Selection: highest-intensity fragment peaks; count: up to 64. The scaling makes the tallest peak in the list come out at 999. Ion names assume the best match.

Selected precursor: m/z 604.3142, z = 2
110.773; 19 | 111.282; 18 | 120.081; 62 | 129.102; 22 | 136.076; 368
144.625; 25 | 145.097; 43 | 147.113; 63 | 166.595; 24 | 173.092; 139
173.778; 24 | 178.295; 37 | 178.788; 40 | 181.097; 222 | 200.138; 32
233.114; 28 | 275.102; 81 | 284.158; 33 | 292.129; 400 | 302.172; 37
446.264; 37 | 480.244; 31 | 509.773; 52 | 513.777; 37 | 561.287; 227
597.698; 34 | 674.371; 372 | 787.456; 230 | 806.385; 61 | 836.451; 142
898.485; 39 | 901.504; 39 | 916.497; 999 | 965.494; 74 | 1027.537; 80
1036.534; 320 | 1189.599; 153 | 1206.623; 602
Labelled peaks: 129.102 [y1-18], 136.076 [Imm-Y], 147.113 [y1], 200.138 [y2-18], 275.102 [b2-17], 292.129 [b2], 446.264 [y4], 513.777 [y9-18^2], 561.287 [y5], 674.371 [y6], 787.456 [y7], 898.485 [y8-18], 916.497 [y8], 1027.537 [y9-17]
Best candidate: YQELIN(+0.98)DIAK - 99%
Modified residues: deamidation on N6
Elemental formula: C54H86N12O19
Calculated mass: 1206.6132 Da
Precursor mass error: +0.5 ppm
Explained intensity: 57%
Protein's organism: Mus musculus
Precursor neutral mass: 1206.614 Da

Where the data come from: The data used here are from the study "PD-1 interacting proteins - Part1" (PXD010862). The sample material stems from Mus musculus. The study identifies proteins interacting with the coinhibitory receptor PD-1 in primary mouse CD4+ effector T cells by affinity purification of endogenously Twin-Strep-tagged PD-1 followed by mass spectrometry. Cells from PD-1-OST knock-in mice and from wild-type control mice were left unstimulated or treated with pervanadate for 2, 5 or 15 min, in three independent biological replicates. Digestion protease: trypsin. Tandem mass spectra were obtained on Orbitrap Fusion Lumos. Multiply charged fragments may be listed at their singly charged m/z, since the data were charge-deconvoluted.